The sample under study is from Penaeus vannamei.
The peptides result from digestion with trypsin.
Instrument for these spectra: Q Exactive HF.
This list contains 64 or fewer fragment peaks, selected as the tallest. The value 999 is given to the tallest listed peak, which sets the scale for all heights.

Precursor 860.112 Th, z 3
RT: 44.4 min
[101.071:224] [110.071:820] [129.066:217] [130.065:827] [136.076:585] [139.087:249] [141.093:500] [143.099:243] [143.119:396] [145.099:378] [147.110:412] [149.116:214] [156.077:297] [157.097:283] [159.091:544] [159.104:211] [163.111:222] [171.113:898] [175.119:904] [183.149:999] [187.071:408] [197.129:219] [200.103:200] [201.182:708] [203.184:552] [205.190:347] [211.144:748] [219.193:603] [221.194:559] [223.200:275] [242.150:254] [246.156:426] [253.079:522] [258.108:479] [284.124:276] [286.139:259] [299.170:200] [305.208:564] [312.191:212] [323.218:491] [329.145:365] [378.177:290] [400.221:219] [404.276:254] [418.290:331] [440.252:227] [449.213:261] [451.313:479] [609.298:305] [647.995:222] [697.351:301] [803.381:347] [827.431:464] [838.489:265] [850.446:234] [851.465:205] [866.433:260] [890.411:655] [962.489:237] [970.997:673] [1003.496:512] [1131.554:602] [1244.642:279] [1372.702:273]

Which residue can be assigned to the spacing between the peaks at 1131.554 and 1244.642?
Gap 113.088: leucine or isoleucine (L/I), residue mass 113.084.

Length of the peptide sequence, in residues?
Residue count: 24.

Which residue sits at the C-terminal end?
R, that is, arginine.

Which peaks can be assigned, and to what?
175.119 y1 | 246.156 y2 | 609.298 y5 | 803.381 y7 | 890.411 y8 | 1003.496 y9 | 1131.554 y10 | 1244.642 y11 | 1372.702 y12 | 970.997 y17(2+) | 171.113 b2 | 242.150 b3 | 299.170 b4 | 962.489 y17-17(2+) | 143.119 a2 | 200.103 internal-AAG | 258.108 internal-AGE | 284.124 internal-GEP | 312.191 internal-PLT | 329.145 internal-AAGE | 440.252 internal-PLTQ | 697.351 internal-PLTQEQ | 101.071 immonium Q | 110.071 immonium H

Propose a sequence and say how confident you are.
VAAGEPLPLTQEQIQLSGHSFEAR
Probability: 0.99